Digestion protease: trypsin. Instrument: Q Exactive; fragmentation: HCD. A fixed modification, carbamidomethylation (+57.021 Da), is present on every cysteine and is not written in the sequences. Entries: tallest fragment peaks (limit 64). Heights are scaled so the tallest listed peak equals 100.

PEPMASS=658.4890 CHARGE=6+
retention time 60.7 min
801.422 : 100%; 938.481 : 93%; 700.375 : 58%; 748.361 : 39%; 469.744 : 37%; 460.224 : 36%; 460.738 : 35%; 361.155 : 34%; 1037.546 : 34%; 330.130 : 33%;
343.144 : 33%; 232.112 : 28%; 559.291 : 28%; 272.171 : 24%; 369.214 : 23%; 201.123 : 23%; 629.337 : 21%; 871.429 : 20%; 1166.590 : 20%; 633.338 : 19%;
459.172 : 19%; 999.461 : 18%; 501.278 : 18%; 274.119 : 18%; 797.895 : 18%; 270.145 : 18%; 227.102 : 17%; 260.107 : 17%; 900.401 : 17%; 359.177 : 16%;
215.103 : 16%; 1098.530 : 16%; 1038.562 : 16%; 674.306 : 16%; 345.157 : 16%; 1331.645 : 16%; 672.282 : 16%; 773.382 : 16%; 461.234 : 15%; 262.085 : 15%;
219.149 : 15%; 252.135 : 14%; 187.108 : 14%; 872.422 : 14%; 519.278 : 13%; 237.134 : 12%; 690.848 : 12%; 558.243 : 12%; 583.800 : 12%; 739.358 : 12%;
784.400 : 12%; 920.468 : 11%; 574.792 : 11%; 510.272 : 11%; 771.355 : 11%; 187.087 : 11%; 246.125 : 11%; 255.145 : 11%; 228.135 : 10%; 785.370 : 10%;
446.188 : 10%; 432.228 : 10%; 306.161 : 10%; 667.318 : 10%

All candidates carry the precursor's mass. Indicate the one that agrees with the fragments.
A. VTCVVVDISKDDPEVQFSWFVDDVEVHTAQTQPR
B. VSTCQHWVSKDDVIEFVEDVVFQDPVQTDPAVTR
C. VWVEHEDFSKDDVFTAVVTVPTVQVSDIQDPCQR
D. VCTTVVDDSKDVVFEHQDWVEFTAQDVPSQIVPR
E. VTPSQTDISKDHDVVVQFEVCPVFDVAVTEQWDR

A, i.e. VTCVVVDISKDDPEVQFSWFVDDVEVHTAQTQPR. Matches among the b and y ions: 23 for A, 2 for B, 3 for C, 3 for D and 1 for E.

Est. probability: 99%
Ion assignments: {"272.171": "y2", "501.278": "y4", "629.337": "y5", "700.375": "y6", "801.422": "y7", "938.481": "y8", "469.744": "y8++", "1037.546": "y9", "519.278": "y9++", "1166.590": "y10", "583.800": "y10++", "633.338": "y11++", "690.848": "y12++", "748.361": "y13++", "797.895": "y14++", "871.429": "y15++", "872.422": "y22+++", "201.123": "b2", "361.155": "b3", "460.224": "b4", "559.291": "b5", "773.382": "b7", "1331.645": "b12", "255.145": "y2-NH3", "784.400": "y7-NH3", "920.468": "y8-H2O", "460.738": "y8-H2O++", "461.234": "y8-NH3++", "510.272": "y9-H2O++", "574.792": "y10-H2O++", "739.358": "y13-H2O++", "343.144": "b3-H2O", "432.228": "a4", "187.108": "int. VD-CO", "215.103": "int. VD", "227.102": "int. PE", "228.135": "int. VQ", "232.112": "int. CV-CO", "237.134": "int. VH", "246.125": "int. SW-CO", "260.107": "int. CV", "262.085": "int. TC", "274.119": "int. SW", "330.130": "int. VDD", "359.177": "int. CVV", "446.188": "int. SKDD", "459.172": "int. DDVE"}